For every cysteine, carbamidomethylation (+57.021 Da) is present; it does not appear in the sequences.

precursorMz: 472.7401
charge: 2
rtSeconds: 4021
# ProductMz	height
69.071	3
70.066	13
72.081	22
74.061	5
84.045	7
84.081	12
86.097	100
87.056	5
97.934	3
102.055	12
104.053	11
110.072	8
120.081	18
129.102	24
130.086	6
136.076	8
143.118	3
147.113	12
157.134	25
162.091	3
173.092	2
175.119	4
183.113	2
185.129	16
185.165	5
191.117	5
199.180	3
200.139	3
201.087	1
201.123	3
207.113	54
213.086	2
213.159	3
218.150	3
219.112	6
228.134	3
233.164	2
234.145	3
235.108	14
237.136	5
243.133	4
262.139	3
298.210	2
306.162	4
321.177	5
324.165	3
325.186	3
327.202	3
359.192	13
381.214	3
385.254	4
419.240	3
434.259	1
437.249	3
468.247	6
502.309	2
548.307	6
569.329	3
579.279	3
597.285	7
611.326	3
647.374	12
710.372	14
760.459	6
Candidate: SFLESYAK
Probability: 99%
Mods: none; Monoisotopic mass: 943.4651 Da; Precursor mass error: +0.6 ppm; Explained intensity: 56%; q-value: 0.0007; Protein match: JmjC domain-containing protein (NEMVEDRAFT_v1g244906, A7SFI3); Protein positions: 119-126; Order taken from the database: S1-F2
Assignments:
  84.045 imm. E-H2O
  84.081 imm. K-NH3
  86.097 imm. L/I
  102.055 imm. E
  120.081 imm. F
  129.102 y1-H2O
  130.086 y1-NH3
  136.076 imm. Y
  147.113 y1
  200.139 y2-H2O
  201.123 y2-NH3
  207.113 a2
  218.150 y2
  235.108 b2
  243.133 internal LE
  381.214 y3
  468.247 y4
  579.279 y5-H2O
  597.285 y5
  710.372 y6

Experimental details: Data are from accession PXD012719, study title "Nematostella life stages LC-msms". Sampled organism(s): Nematostella vectensis. The protease here was trypsin. Acquisition: HCD on Q Exactive.